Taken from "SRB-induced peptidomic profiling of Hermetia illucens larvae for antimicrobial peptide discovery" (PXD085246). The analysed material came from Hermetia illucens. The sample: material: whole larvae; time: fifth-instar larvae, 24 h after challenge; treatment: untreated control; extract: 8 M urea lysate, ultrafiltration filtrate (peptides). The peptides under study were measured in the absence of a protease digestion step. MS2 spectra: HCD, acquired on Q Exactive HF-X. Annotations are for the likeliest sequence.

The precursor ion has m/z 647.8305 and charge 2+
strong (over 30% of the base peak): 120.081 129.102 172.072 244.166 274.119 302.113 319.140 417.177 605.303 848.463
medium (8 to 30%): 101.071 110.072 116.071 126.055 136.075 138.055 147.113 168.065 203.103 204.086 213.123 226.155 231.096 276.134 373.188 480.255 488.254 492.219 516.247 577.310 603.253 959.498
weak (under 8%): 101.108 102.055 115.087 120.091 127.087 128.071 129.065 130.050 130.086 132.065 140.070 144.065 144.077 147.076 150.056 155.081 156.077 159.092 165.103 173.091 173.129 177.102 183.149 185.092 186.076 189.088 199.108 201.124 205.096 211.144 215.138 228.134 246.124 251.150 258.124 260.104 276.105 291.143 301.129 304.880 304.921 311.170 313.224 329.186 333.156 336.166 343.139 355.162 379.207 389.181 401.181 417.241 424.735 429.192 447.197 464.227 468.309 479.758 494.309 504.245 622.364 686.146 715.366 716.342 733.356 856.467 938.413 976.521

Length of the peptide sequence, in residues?
Residues: 12.

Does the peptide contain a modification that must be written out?
No.

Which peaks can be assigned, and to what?
120.081 -> Imm-F, 319.140 -> b3+, 605.303 -> int. PEGAHI, 302.113 -> b3-NH3+, 848.463 -> y8+, 244.166 -> y2+, 129.102 -> y1-H2O+, 172.072 -> b2+, 492.219 -> int. PEGAH, 101.071 -> Imm-Q, 110.072 -> Imm-H, 480.255 -> y9-NH3++, 373.188 -> int. FQP, 147.113 -> y1+, 959.498 -> y9-NH3+, 226.155 -> y2-H2O+, 301.129 -> b3-H2O+, 479.758 -> y9-H2O++, 622.364 -> y6+, 291.143 -> a3+, 144.077 -> a2+, 130.086 -> y1-NH3+, 938.413 -> b9+, 424.735 -> y8++, 379.207 -> int. GAHI, 102.055 -> Imm-E, 333.156 -> int. GFQ, 355.162 -> int. QPE, 447.197 -> b4+, 494.309 -> y4+, 101.108 -> Imm-K, 976.521 -> y9+, 429.192 -> b4-H2O+

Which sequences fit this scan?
{"NGFQPEGAHIPK": "90%", "NGFQPEGAHLPK": "5%"}
I/L variants: identical fragment masses.

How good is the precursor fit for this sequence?
Error in ppm: -0.1 (calculated m/z 647.8306).

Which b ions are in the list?
b2, b3, b4 and b9.